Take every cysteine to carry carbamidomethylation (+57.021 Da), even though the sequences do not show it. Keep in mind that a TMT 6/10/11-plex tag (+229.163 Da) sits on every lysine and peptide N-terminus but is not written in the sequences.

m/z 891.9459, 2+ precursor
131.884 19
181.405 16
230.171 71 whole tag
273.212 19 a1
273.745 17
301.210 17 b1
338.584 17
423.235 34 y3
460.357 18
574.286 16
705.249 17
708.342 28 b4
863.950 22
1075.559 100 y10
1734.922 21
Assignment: AYEDPAQGALDFTR - possible, 60%
Neutral mass: 1781.877 Da

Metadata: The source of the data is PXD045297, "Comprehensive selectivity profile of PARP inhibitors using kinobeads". The sample analysed here came from Homo sapiens. Recorded for this sample: material: lysate mix of HEK293, K-562, HepG2 cells and placenta; method: kinobeads pull-down, TMT labelled. Digestion was done with trypsin.